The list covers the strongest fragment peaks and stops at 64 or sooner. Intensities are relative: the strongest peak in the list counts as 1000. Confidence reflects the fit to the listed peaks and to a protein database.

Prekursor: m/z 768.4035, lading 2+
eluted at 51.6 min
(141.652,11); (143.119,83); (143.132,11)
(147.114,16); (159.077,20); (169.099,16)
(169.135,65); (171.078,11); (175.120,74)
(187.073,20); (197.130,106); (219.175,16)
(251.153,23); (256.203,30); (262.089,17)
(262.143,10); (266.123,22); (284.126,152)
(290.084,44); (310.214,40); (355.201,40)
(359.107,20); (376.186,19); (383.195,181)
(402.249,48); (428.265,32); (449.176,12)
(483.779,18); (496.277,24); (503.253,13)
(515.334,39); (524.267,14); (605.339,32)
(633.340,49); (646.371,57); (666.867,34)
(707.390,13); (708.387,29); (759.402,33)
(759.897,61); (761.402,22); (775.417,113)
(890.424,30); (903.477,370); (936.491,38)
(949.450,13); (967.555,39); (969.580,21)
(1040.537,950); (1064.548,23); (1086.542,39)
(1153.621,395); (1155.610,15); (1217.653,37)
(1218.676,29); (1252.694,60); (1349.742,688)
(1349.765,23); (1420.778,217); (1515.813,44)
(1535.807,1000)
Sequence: DAPVIHQEMIGGLR
Confidence: 99%
Next best: none close
Modifications: none; Formula: C66H110N20O20S; Calculated mass: 1534.7926 Da; Intensity explained: 86%; Bond coverage: 11 of 13; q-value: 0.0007; Protein: Complement C3 (C3, P01024); Species: Homo sapiens; Cleavage: one end was not made by the enzyme
Labelled peaks:
- y1, 175.12
- y4, 402.25
- y5, 515.33
- y6, 646.37
- y7, 775.42
- y8, 903.48
- y9, 1040.54
- y10, 1153.62
- y11, 1252.69
- y12, 1349.74
- y13, 1420.78
- b2, 187.07
- b3, 284.13
- b4, 383.20
- b5, 496.28
- b6, 633.34
- b7, 761.40
- y12-NH3(2+), 666.87
- a2, 159.08
- a4, 355.20
- prec-H2O(2+), 759.40
- prec-NH3(2+), 759.90
- prec, 1535.81
- internal AP, 169.10
- internal PV-CO, 169.14
- internal PV, 197.13
- internal IH, 251.15
- internal PVI, 310.21

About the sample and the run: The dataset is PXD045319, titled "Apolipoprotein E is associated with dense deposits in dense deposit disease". The biological source of the sample is Homo sapiens. The sample: material: laser-microdissected glomeruli (FFPE kidney biopsy); clinical group: dense deposit disease. Digestion protease: trypsin.